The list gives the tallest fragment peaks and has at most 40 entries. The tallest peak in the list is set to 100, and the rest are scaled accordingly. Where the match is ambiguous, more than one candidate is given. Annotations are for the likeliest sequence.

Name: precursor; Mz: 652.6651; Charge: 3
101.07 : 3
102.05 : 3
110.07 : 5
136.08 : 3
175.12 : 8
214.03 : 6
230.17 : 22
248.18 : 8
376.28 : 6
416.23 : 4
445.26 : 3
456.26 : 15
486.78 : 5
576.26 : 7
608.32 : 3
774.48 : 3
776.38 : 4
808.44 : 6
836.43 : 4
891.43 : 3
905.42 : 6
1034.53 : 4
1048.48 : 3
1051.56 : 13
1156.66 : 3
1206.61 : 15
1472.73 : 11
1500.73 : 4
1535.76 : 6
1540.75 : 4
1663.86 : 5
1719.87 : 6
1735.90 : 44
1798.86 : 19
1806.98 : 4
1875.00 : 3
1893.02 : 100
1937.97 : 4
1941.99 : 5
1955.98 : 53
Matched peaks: 102.05 (immonium E), 175.12 (y1), 230.17 (tag ion), 416.23 (b2), 456.26 (y4), 576.26 (b3), 776.38 (b5), 905.42 (b6), 1034.53 (y9-NH3), 1051.56 (y9), 1472.73 (a11), 1500.73 (b11), 1540.75 (y13), 1955.98 (p)
Putative peptide: (tmt)-ADC(cam)ISEPVNREPPSR (prob. 0.90)
PTMs: a TMT 6/10/11-plex tag on the N-terminus and carbamidomethylation on C3
Bonds covered: 6 of 14
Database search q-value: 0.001
Taxon: Homo sapiens
Precursor neutral mass: 1954.973 Da
Cleavage: one end was not made by the enzyme

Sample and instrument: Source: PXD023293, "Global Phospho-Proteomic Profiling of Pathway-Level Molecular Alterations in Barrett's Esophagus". Source species: Homo sapiens. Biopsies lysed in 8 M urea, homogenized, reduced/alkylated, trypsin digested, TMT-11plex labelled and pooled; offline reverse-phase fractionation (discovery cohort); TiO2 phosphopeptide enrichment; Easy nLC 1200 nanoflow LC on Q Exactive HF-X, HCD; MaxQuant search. Sample details: material: esophageal biopsy; multiplexed: Barrett's esophagus, paired adjacent normal and non-Barrett's control biopsies. The peptides result from digestion with trypsin. Instrument for these spectra: Q Exactive HF-X. Fragments with a clear isotope pattern were recalculated as singly charged ions.